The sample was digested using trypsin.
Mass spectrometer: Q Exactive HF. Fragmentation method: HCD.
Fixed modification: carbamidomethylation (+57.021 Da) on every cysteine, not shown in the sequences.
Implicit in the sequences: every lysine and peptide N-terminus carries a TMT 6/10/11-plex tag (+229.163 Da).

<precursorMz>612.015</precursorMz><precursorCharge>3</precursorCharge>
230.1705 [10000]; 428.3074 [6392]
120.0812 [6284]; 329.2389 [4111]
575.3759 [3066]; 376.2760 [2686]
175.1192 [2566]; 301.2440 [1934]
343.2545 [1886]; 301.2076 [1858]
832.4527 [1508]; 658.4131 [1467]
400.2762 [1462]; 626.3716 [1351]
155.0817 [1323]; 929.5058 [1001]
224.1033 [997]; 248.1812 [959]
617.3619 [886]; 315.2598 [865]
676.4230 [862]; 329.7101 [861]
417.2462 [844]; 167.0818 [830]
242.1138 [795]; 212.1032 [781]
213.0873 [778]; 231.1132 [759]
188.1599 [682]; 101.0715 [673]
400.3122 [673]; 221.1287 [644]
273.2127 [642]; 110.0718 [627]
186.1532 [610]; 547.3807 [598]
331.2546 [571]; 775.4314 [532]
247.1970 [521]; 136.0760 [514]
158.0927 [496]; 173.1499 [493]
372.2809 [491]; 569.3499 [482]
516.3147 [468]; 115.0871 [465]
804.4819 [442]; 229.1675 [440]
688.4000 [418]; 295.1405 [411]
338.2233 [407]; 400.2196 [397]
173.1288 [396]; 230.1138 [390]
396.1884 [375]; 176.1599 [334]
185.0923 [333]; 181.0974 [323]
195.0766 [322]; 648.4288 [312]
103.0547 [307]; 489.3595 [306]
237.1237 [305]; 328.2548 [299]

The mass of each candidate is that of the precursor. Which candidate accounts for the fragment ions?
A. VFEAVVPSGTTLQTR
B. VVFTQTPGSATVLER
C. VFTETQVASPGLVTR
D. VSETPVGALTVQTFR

Select B (VVFTQTPGSATVLER). The number of matched b and y ions is 2 for A, 13 for B, 2 for C and 2 for D.

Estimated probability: 0.99
Peak identities: 230.1705 is intact tag, 428.3074 is b2, 120.0812 is imm. F, 329.2389 is b1, 575.3759 is b3, 175.1192 is y1, 301.2440 is a1, 832.4527 is y8, 658.4131 is b4-H2O, 155.0817 is int(PG), 929.5058 is y9, 224.1033 is int(PGS-H2O), 617.3619 is y5, 676.4230 is b4, 417.2462 is y3, 242.1138 is int(PGS), 212.1032 is int(TQ-H2O), 101.0715 is imm. Q, 400.3122 is a2, 547.3807 is a3, 775.4314 is y7, 158.0927 is y1-NH3, 516.3147 is y4, 804.4819 is b5, 688.4000 is y6, 400.2196 is y3-NH3, 230.1138 is int(TQ), 648.4288 is a4